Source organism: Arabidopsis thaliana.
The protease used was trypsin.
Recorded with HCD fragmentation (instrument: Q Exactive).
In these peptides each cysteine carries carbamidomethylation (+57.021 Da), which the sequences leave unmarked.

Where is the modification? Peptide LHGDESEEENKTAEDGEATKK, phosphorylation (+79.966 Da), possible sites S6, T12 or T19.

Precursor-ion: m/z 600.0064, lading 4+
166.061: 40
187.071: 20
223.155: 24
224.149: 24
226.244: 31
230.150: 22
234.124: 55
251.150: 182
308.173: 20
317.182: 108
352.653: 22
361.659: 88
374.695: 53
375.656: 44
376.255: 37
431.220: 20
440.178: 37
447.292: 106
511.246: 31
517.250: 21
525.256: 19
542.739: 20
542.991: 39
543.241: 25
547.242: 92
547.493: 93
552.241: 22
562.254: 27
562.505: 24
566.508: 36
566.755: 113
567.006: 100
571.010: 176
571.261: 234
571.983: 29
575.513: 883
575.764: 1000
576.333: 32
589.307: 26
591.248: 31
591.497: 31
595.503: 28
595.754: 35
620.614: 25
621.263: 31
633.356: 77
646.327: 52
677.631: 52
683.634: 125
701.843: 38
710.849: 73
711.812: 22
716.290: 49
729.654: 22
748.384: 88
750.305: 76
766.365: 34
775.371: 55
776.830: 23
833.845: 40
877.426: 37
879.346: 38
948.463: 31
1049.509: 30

The signal assigned to y(12)++ at 646.327, y(13)++ at 710.849 and y(14)++ at 775.371 is compatible with S6 and not with T12. A fit to y(6)++ at 317.182, y(4) at 447.292 and y(7) at 748.384 is obtained with S6 and not with T19. Site: S6. Peptide: LHGDES(+79.97)EEENKTAEDGEATKK.

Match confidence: near certain, 99%
Identified fragments:
376.255: y(3)
447.292: y(4)
224.149: y(4)++
576.333: y(5)
633.356: y(6)
317.182: y(6)++
748.384: y(7)
374.695: y(7)++
877.426: y(8)
948.463: y(9)
1049.509: y(10)
525.256: y(10)++
589.307: y(11)++
646.327: y(12)++
431.220: y(12)+++
710.849: y(13)++
775.371: y(14)++
517.250: y(14)+++
716.290: y(19)+++
251.150: b(2)
308.173: b(3)
552.241: b(5)
701.843: y(13)-H2O++
766.365: y(14)-H2O++
621.263: b(6)-H3PO4
750.305: b(7)-H3PO4
375.656: b(7)-H3PO4++
879.346: b(8)-H3PO4
440.178: b(8)-H3PO4++
711.812: b(13)-H3PO4++
833.845: b(15)-H3PO4++
223.155: a(2)
575.513: parent-H3PO4++++
595.503: parent-H2O++++
595.754: parent-NH3++++
187.071: int GE
230.150: int KT
575.764: parent-H3PO4++++ isotope